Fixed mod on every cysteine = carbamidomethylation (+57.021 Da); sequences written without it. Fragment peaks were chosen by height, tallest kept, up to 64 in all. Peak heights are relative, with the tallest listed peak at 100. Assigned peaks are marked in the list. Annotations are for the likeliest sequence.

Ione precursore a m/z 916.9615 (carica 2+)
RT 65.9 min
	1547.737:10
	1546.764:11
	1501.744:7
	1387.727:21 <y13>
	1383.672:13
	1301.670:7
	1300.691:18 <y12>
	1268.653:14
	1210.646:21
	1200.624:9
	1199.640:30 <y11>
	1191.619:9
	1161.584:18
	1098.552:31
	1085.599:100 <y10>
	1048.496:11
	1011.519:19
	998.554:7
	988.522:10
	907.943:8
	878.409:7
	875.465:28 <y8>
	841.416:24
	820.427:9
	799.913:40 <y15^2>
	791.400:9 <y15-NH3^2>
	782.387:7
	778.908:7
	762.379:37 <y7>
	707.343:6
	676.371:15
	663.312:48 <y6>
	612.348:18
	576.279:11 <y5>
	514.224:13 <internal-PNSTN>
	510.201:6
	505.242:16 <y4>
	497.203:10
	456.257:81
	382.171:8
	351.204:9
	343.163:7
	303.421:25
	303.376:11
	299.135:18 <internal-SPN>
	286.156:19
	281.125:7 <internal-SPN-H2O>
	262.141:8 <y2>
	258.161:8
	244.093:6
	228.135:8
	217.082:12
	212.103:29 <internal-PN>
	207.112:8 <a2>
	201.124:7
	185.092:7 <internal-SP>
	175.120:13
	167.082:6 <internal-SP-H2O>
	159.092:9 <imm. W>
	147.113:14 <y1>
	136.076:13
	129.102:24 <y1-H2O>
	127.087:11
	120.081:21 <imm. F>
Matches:
1. FSPNSTNPIIVSAGWDK (99%)
Modifications: none; Molecular formula: C83H125N21O26; Explained intensity: 49%; Source protein: Small ribosomal subunit protein RACK1 (Gnb2l1, A0A2B4SRL6); Observed mass: 1831.908 Da

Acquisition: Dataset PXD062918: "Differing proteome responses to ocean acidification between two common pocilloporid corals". The sample was prepared from Stylophora pistillata. The sample: material: whole body tissue; treatment: seawater pCO2 ~480 ppm (control); time: 62 days; medium: seawater at 28 C; method: Q Exactive HF, label-free. enzyme=trypsin. The peptide ions were fragmented by HCD.